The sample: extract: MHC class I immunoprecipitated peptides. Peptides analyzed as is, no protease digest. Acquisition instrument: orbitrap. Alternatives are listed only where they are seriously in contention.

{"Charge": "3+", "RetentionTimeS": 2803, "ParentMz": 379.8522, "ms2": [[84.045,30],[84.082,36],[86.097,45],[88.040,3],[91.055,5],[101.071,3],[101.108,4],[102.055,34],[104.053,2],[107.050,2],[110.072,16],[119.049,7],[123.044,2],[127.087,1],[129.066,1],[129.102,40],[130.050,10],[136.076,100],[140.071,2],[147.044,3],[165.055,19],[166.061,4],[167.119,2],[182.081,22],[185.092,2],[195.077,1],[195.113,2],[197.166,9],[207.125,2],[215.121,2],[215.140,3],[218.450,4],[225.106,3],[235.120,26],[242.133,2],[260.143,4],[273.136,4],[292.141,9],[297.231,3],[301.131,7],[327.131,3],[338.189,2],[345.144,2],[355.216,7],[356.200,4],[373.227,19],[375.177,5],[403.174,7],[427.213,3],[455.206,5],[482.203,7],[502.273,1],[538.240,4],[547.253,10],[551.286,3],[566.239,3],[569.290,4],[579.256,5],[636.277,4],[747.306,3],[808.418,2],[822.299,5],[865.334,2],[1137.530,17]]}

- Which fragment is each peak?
  y1 +Y	182.081
y2 +Y	345.144
y3 +H	482.203
y4 +P	579.256
y5 +G	636.277
b2 +KM	260.143
b3 +L	373.227
b4 +E	502.273
y2-18	327.131
y6-18	747.306
b2-18	242.133
b3-18	355.216
b3-17	356.200
a1	101.108
int PH-28	207.125
int PH	235.120
int HY-28	273.136
int GPH	292.141
int HY	301.131
int GPHY	455.206
E-18 immonium	84.045
K-17 immonium	84.082
L/I immonium	86.097
E immonium	102.055
M immonium	104.053
H immonium	110.072
Y immonium	136.076

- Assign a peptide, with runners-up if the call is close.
  1. KMLEGPHYY, probability 0.99